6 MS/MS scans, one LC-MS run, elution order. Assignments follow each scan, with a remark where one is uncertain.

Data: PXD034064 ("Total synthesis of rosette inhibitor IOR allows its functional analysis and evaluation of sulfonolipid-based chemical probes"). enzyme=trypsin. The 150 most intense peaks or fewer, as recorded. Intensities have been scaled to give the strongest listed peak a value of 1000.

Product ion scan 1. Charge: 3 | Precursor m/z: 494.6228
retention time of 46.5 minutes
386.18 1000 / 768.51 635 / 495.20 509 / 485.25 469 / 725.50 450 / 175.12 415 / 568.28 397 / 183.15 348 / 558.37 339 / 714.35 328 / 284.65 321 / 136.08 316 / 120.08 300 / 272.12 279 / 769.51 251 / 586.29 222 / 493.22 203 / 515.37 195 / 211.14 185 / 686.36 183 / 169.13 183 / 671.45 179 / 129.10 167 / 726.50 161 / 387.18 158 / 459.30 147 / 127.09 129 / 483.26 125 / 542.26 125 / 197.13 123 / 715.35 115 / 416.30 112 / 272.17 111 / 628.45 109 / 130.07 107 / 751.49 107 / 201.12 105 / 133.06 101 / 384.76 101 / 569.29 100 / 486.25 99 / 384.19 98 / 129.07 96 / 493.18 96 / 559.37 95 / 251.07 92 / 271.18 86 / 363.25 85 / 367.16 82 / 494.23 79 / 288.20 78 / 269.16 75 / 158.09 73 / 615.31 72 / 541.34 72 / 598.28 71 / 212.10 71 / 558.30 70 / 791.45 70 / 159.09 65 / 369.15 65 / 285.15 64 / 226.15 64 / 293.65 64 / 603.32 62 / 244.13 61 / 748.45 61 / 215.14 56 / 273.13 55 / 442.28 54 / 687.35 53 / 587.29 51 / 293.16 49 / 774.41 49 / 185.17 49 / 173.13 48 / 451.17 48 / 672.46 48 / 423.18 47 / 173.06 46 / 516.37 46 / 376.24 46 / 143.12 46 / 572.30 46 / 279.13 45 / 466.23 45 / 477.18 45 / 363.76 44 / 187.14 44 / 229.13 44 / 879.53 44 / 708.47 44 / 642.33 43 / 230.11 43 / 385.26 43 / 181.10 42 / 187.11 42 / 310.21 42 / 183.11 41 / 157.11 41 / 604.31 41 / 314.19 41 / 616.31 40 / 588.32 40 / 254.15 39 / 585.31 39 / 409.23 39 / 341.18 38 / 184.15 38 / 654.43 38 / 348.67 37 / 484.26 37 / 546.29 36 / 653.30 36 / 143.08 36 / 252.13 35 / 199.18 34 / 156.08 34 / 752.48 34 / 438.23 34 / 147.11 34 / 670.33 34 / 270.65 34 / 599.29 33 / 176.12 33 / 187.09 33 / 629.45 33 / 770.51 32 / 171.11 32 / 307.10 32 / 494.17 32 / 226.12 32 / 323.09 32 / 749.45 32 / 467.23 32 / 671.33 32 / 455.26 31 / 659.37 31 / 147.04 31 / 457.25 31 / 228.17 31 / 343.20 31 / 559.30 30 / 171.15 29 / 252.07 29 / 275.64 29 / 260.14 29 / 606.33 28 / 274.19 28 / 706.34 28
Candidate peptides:
1. RGGDVTQPLVK(+43.01)IR | 0.90
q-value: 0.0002; Order not shown by the fragments: R1-D4
Matched peaks: 175.12 y1, 288.20 y2, 459.30 y3, 558.37 y4, 671.45 y5, 768.51 y6, 384.76 y6++, 386.18 b4, 485.25 b5, 586.29 b6, 293.65 b6++, 714.35 b7, 157.11 y1-H2O, 158.09 y1-NH3, 271.18 y2-NH3, 442.28 y3-NH3, 541.34 y4-NH3, 654.43 y5-NH3, 751.49 y6-NH3, 376.24 y6-NH3++, 879.53 y7-NH3, 369.15 b4-NH3, 568.28 b6-H2O, 284.65 b6-H2O++, 348.67 b7-H2O++, 457.25 a5, 558.30 a6, 686.36 a7, 173.06 GD internal, 173.13 VT-CO internal, 183.11 VT-H2O internal, 183.15 PL-CO internal, 201.12 VT internal, 211.14 PL internal, 212.10 TQ-H2O internal, 226.12 QP internal, 230.11 TQ internal, 272.12 GDV internal, 310.21 PLV internal, 176.12 y1 isotope, 184.15 PL-CO internal isotope, 273.13 GDV internal isotope, 285.15 b6-H2O++ isotope, 385.26 y6++ isotope, 387.18 b4 isotope, 486.25 b5 isotope, 559.30 a6 isotope, 559.37 y4 isotope, 569.29 b6-H2O isotope, 587.29 b6 isotope, 672.46 y5 isotope, 715.35 b7 isotope, 769.51 y6 isotope, 770.51 y6 2nd isotope

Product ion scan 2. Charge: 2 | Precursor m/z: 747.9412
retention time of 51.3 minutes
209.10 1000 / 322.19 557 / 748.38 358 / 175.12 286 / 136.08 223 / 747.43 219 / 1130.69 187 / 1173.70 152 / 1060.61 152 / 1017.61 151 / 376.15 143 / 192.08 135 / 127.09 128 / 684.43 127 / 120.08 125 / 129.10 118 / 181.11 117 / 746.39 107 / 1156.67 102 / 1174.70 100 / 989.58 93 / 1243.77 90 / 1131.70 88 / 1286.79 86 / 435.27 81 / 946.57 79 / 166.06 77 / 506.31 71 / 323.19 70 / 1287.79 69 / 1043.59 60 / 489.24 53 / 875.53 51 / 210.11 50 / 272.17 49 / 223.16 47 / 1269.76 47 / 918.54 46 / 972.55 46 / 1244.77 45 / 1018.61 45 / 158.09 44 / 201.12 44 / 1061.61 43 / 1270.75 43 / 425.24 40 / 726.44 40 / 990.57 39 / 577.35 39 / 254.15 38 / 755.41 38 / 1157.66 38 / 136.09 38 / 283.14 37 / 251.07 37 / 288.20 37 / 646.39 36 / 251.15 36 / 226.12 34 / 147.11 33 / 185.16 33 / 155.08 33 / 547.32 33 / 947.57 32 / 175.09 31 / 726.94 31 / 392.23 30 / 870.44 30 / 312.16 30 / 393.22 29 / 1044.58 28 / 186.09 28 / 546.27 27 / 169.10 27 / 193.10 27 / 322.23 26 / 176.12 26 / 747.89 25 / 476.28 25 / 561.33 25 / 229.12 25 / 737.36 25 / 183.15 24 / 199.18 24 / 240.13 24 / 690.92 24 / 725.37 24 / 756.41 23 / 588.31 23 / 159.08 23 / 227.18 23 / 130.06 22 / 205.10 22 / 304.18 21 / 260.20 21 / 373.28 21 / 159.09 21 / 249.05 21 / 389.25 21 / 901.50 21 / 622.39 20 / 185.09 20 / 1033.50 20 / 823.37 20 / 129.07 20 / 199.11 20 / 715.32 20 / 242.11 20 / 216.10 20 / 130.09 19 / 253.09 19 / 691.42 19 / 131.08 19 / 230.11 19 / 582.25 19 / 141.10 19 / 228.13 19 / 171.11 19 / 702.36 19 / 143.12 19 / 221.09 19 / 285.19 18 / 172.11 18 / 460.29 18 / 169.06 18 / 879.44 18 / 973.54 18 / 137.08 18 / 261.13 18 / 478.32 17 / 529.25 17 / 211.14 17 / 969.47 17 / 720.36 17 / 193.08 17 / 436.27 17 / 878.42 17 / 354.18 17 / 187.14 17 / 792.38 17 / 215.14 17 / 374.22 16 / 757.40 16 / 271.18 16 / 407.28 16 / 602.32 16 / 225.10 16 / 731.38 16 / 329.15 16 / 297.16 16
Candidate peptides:
1. AHILAAK(+43.01)TVASTLR | 0.80
Matched peaks: 175.12 y1, 288.20 y2, 389.25 y3, 476.28 y4, 547.32 y5, 646.39 y6, 918.54 y8, 989.58 y9, 1060.61 y10, 1173.70 y11, 1286.79 y12, 209.10 b2, 322.19 b3, 435.27 b4, 506.31 b5, 577.35 b6, 158.09 y1-NH3, 271.18 y2-NH3, 972.55 y9-NH3, 1043.59 y10-NH3, 1156.67 y11-NH3, 1269.76 y12-NH3, 304.18 b3-H2O, 181.11 a2, 407.28 a4, 478.32 a5, 131.08 AS-CO internal, 143.12 VA-CO internal, 159.08 AS internal, 171.11 VA internal, 187.14 TL-CO internal, 199.18 IL-CO internal, 201.12 TV internal, 215.14 TL internal, 223.16 HI-CO internal, 227.18 IL internal, 251.15 HI internal, 176.12 y1 isotope, 210.11 b2 isotope, 323.19 b3 isotope, 436.27 b4 isotope, 1061.61 y10 isotope, 1174.70 y11 isotope, 1270.75 y12-NH3 isotope, 1287.79 y12 isotope

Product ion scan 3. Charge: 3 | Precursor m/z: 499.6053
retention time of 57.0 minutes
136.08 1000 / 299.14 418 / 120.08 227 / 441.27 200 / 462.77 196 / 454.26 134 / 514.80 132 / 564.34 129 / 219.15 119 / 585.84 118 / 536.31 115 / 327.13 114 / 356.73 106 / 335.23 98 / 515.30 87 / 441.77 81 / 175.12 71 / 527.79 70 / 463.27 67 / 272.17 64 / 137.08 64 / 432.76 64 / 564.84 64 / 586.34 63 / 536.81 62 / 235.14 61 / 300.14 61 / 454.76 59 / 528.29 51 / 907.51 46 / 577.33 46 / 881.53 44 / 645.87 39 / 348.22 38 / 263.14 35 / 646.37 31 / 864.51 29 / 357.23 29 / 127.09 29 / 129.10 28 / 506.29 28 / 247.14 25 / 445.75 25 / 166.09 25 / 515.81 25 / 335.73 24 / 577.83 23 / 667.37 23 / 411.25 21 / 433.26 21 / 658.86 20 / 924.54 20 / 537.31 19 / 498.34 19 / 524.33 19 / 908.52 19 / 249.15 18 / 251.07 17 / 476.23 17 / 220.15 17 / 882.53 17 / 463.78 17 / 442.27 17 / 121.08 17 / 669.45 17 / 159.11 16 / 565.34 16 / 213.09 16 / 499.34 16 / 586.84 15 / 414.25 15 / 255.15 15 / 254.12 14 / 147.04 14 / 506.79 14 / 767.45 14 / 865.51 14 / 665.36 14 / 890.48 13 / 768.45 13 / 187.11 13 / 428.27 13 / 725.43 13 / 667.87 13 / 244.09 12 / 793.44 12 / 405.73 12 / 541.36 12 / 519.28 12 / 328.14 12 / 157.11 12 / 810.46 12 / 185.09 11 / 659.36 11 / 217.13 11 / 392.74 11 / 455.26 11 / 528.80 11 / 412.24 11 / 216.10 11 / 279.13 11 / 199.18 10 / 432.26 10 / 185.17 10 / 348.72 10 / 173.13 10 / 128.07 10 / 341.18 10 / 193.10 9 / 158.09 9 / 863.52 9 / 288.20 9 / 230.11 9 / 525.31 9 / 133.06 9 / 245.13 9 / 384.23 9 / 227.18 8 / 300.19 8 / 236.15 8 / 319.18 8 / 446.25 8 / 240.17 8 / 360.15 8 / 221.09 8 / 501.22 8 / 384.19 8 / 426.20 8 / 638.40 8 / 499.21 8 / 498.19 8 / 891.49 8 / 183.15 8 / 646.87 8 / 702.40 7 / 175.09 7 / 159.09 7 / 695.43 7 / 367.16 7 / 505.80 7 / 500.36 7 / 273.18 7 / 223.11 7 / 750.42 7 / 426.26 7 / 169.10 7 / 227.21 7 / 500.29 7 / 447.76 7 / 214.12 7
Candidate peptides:
1. YYVFPDK(+43.01)IRPR | 0.75
Matched peaks: 175.12 y1, 272.17 y2, 428.27 y3, 541.36 y4, 356.73 y5++, 414.25 y6++, 924.54 y7, 462.77 y7++, 536.31 y8++, 585.84 y9++, 667.37 y10++, 327.13 b2, 426.20 b3, 157.11 y1-H2O, 158.09 y1-NH3, 255.15 y2-NH3, 411.25 y3-NH3, 524.33 y4-NH3, 695.43 y5-NH3, 348.22 y5-NH3++, 810.46 y6-NH3, 405.73 y6-NH3++, 907.51 y7-NH3, 454.26 y7-NH3++, 527.79 y8-NH3++, 577.33 y9-NH3++, 658.86 y10-NH3++, 299.14 a2, 185.09 PD-CO internal, 213.09 PD internal, 217.13 FP-CO internal, 219.15 VF-CO internal, 235.14 YV-CO internal, 245.13 FP internal, 247.14 VF internal, 263.14 YV internal, 360.15 FPD internal, 384.19 PDK(+43.01) internal, 750.42 PDK(+43.01)IRP internal, 120.08 Imm-F, 136.08 Imm-Y, 121.08 Imm-F isotope, 137.08 Imm-Y isotope, 220.15 VF-CO internal isotope, 236.15 YV-CO internal isotope, 273.18 y2 isotope, 300.14 a2 isotope, 328.14 b2 isotope, 348.72 y5-NH3++ isotope, 357.23 y5++ isotope, 454.76 y7-NH3++ isotope, 455.26 y7-NH3++ 2nd isotope, 463.27 y7++ isotope, 463.78 y7++ 2nd isotope, 528.29 y8-NH3++ isotope, 528.80 y8-NH3++ 2nd isotope, 536.81 y8++ isotope, 537.31 y8++ 2nd isotope, 577.83 y9-NH3++ isotope, 586.34 y9++ isotope, 586.84 y9++ 2nd isotope, 659.36 y10-NH3++ isotope, 667.87 y10++ isotope, 908.52 y7-NH3 isotope

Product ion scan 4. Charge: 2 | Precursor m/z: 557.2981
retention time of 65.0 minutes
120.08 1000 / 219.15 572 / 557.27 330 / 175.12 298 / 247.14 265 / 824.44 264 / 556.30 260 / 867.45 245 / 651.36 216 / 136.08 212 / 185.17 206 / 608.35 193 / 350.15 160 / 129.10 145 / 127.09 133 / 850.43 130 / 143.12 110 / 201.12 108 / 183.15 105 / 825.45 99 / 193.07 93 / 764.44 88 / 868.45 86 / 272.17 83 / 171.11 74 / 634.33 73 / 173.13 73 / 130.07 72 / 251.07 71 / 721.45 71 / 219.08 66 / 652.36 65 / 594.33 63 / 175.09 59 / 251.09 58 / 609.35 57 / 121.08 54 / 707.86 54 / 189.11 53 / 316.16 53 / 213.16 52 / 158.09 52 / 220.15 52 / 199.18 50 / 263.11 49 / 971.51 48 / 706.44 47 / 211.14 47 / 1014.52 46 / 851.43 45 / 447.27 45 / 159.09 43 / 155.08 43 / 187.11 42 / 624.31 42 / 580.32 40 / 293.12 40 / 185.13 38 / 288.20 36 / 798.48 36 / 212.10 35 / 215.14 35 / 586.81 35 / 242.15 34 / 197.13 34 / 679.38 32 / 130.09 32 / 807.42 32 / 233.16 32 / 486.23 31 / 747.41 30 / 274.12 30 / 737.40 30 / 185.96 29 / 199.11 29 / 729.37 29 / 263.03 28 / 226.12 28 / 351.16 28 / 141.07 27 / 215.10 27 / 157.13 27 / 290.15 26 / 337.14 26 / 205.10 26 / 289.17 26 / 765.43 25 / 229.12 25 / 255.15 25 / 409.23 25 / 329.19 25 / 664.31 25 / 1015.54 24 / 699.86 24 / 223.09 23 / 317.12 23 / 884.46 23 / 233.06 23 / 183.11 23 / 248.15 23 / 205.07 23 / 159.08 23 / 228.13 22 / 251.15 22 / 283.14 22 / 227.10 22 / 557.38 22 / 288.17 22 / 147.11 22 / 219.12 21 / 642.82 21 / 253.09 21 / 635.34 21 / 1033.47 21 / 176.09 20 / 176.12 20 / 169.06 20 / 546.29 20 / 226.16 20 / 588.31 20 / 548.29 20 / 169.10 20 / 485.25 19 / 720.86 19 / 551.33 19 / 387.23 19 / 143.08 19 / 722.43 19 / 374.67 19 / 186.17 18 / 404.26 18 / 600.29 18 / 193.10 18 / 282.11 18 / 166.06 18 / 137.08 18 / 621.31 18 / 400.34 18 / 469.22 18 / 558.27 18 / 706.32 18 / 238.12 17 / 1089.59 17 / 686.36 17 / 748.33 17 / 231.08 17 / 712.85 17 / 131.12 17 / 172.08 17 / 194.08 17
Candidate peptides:
1. VFCIGFTK[+43.0058]R | 0.40
Matched peaks: 175.12 y1, 447.27 y3, 594.33 y4, 651.36 y5, 764.44 y6, 867.45 y7, 1014.52 y8, 247.14 b2, 350.15 b3, 158.09 y1-NH3, 329.19 y2-NH3, 634.33 y5-NH3, 747.41 y6-NH3, 850.43 y7-NH3, 219.15 a2, 548.29 precursor-H2O++, 143.12 IG-CO internal, 171.11 IG internal, 205.10 GF internal, 274.12 CIG internal, 120.08 Imm-F, 121.08 Imm-F isotope, 176.12 y1 isotope, 220.15 a2 isotope, 248.15 b2 isotope, 351.16 b3 isotope, 635.34 y5-NH3 isotope, 652.36 y5 isotope, 851.43 y7-NH3 isotope, 868.45 y7 isotope

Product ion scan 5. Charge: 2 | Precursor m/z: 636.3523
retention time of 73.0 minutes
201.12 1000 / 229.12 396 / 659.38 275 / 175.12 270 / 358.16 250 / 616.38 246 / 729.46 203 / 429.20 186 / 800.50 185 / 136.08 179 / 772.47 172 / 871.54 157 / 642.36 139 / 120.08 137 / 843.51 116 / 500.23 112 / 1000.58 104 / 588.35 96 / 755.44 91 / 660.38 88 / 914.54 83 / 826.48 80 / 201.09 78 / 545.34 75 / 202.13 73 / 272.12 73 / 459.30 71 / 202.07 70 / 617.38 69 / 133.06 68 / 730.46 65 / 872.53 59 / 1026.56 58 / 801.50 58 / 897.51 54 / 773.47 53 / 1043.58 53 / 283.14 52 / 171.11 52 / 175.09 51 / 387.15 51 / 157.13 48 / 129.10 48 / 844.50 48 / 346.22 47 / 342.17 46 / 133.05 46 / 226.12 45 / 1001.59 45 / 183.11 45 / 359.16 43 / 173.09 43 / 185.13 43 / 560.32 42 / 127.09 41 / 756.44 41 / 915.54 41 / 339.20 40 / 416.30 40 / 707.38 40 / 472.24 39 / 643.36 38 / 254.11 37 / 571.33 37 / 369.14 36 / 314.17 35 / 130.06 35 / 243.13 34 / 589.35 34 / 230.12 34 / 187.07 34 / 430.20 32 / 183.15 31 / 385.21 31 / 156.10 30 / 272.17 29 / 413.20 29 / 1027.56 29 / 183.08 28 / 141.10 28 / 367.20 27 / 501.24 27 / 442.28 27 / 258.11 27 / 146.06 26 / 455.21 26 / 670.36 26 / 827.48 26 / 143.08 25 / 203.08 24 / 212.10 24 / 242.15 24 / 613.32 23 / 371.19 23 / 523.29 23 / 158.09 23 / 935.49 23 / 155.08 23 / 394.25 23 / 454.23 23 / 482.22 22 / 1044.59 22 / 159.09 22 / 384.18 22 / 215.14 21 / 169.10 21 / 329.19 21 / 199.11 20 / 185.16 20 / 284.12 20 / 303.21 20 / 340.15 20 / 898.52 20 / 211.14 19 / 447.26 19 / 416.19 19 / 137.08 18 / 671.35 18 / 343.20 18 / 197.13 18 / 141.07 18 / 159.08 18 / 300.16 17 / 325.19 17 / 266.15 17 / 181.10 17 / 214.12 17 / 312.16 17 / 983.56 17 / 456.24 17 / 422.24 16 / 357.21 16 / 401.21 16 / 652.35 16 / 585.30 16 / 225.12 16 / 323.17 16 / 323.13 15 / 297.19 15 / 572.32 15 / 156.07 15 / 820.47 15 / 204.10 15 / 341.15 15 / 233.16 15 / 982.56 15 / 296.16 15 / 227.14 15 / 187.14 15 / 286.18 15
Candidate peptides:
1. DIEAAIAEIK(+43.01)R | 0.90
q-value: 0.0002; Order not shown by the fragments: D1-I2
Matched peaks: 175.12 y1, 346.22 y2, 459.30 y3, 588.35 y4, 659.38 y5, 772.47 y6, 843.51 y7, 914.54 y8, 1043.58 y9, 229.12 b2, 358.16 b3, 429.20 b4, 500.23 b5, 613.32 b6, 158.09 y1-NH3, 329.19 y2-NH3, 442.28 y3-NH3, 571.33 y4-NH3, 642.36 y5-NH3, 755.44 y6-NH3, 826.48 y7-NH3, 897.51 y8-NH3, 1026.56 y9-NH3, 340.15 b3-H2O, 482.22 b5-H2O, 201.12 a2, 401.21 a4, 472.24 a5, 143.08 AA internal, 157.13 AI-CO internal, 173.09 EA-CO internal, 183.08 EA-H2O internal, 185.13 AI internal, 201.09 EA internal, 215.14 IE-CO internal, 225.12 IE-H2O internal, 243.13 IE internal, 254.11 EAA-H2O internal, 272.12 EAA internal, 296.16 IEA-H2O internal, 314.17 IEA internal, 385.21 IEAA internal, 202.13 a2 isotope, 230.12 b2 isotope, 359.16 b3 isotope, 430.20 b4 isotope, 501.24 b5 isotope, 572.32 y4-NH3 isotope, 589.35 y4 isotope, 643.36 y5-NH3 isotope, 660.38 y5 isotope, 756.44 y6-NH3 isotope, 773.47 y6 isotope, 827.48 y7-NH3 isotope, 844.50 y7 isotope, 898.52 y8-NH3 isotope, 915.54 y8 isotope, 1027.56 y9-NH3 isotope, 1044.59 y9 isotope

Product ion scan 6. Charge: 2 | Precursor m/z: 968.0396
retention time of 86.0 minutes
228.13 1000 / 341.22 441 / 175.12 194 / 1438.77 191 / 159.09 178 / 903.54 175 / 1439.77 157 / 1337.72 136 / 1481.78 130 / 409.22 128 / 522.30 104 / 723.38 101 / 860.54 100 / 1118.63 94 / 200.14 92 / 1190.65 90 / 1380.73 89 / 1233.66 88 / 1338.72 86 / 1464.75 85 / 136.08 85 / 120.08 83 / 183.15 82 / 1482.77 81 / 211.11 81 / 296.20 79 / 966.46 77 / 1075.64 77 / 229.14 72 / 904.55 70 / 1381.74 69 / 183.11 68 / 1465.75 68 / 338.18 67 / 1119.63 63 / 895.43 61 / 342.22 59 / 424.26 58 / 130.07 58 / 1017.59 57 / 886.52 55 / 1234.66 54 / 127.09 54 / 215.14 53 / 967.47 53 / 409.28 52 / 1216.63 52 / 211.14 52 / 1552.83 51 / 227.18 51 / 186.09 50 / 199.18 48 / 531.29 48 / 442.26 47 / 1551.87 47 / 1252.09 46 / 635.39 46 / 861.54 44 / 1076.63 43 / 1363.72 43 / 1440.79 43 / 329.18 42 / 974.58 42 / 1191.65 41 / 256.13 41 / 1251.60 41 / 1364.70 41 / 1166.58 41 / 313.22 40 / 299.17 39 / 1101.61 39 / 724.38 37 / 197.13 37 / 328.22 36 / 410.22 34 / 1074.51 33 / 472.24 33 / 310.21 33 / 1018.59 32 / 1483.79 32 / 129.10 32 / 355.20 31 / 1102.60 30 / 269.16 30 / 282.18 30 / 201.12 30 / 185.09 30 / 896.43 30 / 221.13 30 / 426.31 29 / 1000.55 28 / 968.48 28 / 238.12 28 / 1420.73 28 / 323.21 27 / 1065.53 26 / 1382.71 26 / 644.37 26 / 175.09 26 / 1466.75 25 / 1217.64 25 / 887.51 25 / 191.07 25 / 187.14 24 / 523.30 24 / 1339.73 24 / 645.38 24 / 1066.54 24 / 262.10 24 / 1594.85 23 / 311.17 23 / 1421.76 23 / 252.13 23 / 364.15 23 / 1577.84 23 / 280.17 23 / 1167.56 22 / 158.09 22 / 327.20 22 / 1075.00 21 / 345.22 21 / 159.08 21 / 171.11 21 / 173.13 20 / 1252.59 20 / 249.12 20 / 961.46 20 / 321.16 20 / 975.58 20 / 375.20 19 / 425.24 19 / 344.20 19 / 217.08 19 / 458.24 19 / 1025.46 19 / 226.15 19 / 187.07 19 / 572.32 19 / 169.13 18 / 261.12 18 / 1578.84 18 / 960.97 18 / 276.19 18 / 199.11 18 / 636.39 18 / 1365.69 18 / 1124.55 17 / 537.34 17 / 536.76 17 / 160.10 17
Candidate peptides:
1. LNLLTFDTNPK(+43.01)LLAYR | 0.90
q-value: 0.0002; Order not shown by the fragments: L1-N2, P10-K11
Matched peaks: 175.12 y1, 338.18 y2, 409.22 y3, 522.30 y4, 635.39 y5, 903.54 y7, 1017.59 y8, 1118.63 y9, 1233.66 y10, 1380.73 y11, 1481.78 y12, 1594.85 y13, 228.13 b2, 341.22 b3, 158.09 y1-NH3, 321.16 y2-NH3, 886.52 y7-NH3, 1000.55 y8-NH3, 1101.61 y9-NH3, 1216.63 y10-NH3, 1464.75 y12-NH3, 1577.84 y13-NH3, 211.11 b2-NH3, 323.21 b3-H2O, 537.34 b5-H2O, 200.14 a2, 313.22 a3, 187.14 LT-CO internal, 197.13 LT-H2O internal, 199.18 LL-CO internal, 215.14 LT internal, 217.08 DT internal, 221.13 TF-CO internal, 227.18 LL internal, 249.12 TF internal, 269.16 PK(+43.01) internal, 310.21 LLT-H2O internal, 328.22 LLT internal, 364.15 TFD internal, 442.26 NLLT internal, 120.08 Imm-F, 136.08 Imm-Y, 229.14 b2 isotope, 342.22 b3 isotope, 410.22 y3 isotope, 636.39 y5 isotope, 904.55 y7 isotope, 1018.59 y8 isotope, 1119.63 y9 isotope, 1217.64 y10-NH3 isotope, 1234.66 y10 isotope, 1381.74 y11 isotope, 1465.75 y12-NH3 isotope, 1466.75 y12-NH3 2nd isotope, 1482.77 y12 isotope, 1578.84 y13-NH3 isotope